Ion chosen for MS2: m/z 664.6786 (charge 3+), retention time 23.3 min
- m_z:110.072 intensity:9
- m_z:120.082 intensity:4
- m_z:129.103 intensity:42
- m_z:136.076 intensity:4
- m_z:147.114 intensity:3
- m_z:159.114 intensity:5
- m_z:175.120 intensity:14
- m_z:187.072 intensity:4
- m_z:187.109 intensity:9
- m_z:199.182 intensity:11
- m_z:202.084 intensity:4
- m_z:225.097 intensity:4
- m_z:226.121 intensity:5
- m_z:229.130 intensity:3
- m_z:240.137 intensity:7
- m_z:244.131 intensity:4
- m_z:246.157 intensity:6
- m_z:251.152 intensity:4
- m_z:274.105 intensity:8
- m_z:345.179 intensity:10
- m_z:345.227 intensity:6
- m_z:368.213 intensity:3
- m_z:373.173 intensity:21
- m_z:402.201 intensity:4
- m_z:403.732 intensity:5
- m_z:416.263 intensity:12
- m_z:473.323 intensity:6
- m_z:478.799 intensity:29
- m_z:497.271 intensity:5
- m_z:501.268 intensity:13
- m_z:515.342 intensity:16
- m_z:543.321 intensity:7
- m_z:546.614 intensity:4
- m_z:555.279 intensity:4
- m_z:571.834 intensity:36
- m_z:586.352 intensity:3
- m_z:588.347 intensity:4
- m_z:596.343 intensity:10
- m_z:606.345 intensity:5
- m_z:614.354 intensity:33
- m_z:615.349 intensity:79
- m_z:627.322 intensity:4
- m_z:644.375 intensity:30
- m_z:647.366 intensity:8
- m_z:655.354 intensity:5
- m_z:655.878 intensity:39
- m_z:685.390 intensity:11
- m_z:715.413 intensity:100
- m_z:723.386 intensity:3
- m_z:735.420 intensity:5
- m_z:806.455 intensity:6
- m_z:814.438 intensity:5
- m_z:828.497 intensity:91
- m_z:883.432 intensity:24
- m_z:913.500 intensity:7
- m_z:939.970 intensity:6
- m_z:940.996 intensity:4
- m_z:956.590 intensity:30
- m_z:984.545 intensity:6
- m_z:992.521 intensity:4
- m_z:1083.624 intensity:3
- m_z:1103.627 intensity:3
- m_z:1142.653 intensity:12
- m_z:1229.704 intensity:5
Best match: LLGSTRDDAAGEAFDKVAR (confidence 0.90)
Molecular formula: C84H138N26O30 | Precursor mass error: +3.4 ppm | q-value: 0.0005 | Residues whose order the peaks leave open: G3-A10, G11-E12
Ions assigned:
175.12: y1+
246.16: y2+
345.23: y3+
473.32: y4+
588.35: y5+
735.42: y6+
368.21: y6++
806.46: y7+
403.73: y7++
992.52: y9+
883.43: y17++
939.97: y18++
229.13: y2-NH3+
199.18: a2+
120.08: imm. F

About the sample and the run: The sample was prepared from Desulfofundulus sp. TPOSR. Conditions of this sample: strain: TPOSR (DSM 110707); genome: GCF_011393055.1; material: cells; treatment: lactate (20 mM) as electron donor; time: mid-exponential phase. Proteins were subjected to digestion with trypsin. Data were collected with HCD fragmentation on Orbitrap Exploris 480.